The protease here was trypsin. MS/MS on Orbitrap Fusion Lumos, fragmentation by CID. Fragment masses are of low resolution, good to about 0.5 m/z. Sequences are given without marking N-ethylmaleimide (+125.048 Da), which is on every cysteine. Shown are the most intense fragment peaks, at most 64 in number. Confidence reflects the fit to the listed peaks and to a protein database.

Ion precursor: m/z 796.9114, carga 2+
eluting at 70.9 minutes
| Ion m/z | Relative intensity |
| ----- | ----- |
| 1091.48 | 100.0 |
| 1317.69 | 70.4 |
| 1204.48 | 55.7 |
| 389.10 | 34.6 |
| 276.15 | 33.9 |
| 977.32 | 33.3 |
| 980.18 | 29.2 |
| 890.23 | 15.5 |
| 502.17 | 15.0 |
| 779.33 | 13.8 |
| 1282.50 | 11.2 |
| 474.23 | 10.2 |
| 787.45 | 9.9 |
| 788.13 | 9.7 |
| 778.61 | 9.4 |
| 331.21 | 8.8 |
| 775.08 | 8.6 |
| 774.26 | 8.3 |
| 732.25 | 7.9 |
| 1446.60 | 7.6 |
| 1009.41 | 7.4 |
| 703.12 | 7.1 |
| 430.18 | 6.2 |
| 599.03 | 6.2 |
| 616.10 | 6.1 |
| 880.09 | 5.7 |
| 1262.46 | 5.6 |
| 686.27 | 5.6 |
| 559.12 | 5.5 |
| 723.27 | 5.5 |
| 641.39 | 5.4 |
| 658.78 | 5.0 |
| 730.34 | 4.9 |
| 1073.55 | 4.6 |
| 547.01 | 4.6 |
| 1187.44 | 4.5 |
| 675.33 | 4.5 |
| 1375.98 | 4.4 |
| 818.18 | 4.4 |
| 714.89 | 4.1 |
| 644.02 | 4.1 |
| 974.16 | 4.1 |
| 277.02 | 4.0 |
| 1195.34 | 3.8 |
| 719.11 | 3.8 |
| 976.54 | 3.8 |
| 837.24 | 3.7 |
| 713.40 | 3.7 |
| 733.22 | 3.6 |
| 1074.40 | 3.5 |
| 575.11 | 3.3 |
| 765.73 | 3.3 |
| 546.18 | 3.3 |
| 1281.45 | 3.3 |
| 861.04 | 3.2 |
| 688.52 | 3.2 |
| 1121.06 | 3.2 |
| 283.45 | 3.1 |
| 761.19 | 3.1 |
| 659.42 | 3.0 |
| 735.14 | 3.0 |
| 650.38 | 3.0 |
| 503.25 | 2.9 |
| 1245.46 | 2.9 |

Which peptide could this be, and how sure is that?
1. FQLINSDSEEVLAK | firm, 99%

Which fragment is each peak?
b2 = 276.15 | y3 = 331.21 | b3 = 389.10 | y4 = 430.18 | a4 = 474.23 | b4 = 502.17 | b4 M+1 = 503.25 | y10++ = 546.18 | y5 = 559.12 | b5 = 616.10 | y12++ = 659.42 | a6 = 675.33 | b6-NH3 = 686.27 | b6 = 703.12 | y13++ = 723.27 | y7 = 775.08 | parent-H2O++ = 787.45 | b7 = 818.18 | y8 = 890.23 | y9 = 977.32 | y10-H2O = 1073.55 | y10 = 1091.48 | y11-NH3 = 1187.44 | y11 = 1204.48 | b11-NH3 = 1245.46 | b11 = 1262.46 | y12 = 1317.69 | b13 = 1446.60

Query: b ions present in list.
b2, b3, b4, b5, b6, b7, b11 and b13.

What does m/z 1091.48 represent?
Ion: y10. m/z: 1091.48. Corresponds to the last 10 residues (NSDSEEVLAK), charge 1+.